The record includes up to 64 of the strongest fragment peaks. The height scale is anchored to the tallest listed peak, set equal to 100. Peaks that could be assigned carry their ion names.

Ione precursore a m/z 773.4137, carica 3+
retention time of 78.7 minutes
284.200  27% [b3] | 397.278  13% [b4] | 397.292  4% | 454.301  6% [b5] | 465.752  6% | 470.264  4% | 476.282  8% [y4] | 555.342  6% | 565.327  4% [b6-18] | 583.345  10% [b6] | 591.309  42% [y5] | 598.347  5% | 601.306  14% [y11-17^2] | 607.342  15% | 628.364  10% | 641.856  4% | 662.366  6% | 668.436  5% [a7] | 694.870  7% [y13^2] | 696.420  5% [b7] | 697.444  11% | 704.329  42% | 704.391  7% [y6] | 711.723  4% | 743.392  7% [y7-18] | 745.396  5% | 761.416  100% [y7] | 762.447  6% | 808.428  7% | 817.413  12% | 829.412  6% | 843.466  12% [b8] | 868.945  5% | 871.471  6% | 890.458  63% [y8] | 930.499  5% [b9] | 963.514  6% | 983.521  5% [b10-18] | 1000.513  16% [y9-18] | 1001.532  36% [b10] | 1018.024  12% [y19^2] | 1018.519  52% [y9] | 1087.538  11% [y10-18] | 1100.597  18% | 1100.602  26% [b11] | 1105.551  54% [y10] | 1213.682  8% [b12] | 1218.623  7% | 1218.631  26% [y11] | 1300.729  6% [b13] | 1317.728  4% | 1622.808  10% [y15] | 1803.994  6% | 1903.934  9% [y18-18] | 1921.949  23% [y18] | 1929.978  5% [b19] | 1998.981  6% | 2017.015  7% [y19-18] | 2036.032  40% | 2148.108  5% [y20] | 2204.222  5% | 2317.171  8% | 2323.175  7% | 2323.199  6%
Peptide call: GLLIGEIM[+15.9949]SAVLSQEGIDSLTR
Certainty: 99%
Other contenders: none
PTMs: oxidation on M8 | Theoretical neutral mass: 2317.2199 Da | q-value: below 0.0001 | From protein: Complement component 5 (C5, A0A0F6QMJ3) | Species: Bos taurus | Measured neutral mass: 2317.219 Da

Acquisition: The analysed material came from Bos taurus. Peptides were generated by digestion with trypsin. The experiment used timsTOF Pro as its mass spectrometer.